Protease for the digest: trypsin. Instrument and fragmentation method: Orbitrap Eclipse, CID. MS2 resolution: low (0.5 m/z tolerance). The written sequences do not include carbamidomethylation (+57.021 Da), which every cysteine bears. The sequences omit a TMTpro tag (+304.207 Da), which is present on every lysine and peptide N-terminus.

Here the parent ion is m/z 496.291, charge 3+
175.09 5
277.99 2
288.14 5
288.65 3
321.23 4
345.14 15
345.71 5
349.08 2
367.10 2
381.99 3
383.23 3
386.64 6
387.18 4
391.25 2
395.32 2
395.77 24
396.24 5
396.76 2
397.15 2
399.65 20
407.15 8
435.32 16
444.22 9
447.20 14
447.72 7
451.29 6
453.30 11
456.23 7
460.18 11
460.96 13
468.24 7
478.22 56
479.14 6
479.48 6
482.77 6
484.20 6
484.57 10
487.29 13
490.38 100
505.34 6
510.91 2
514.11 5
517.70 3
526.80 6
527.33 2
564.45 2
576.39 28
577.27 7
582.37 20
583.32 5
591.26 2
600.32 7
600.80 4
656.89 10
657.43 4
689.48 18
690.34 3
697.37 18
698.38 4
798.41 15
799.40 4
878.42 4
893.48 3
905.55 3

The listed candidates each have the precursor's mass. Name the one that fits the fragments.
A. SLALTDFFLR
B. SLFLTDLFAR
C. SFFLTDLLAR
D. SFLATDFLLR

(A)

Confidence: 99%
Annotation: 490.38 p-H2O+++ | 576.39 b(3) | 395.77 b(5)++ | 399.65 y(6)++ | 582.37 y(4) | 689.48 b(4) | 697.37 y(5) | 435.32 y(3) | 798.41 y(6) | 487.29 b(2)-H2O | 453.30 b(6)++ | 656.89 b(9)++ | 444.22 b(6)-H2O++ | 456.23 y(7)++ | 577.27 b(3) isotope | 600.32 b(8)++ | 505.34 b(2) | 526.80 b(7)++ | 583.32 y(4) isotope | 175.09 y(1) | 288.14 y(2) | 799.40 y(6) isotope | 698.38 y(5) isotope | 893.48 y(7)-H2O | 905.55 b(6) | 690.34 b(4) isotope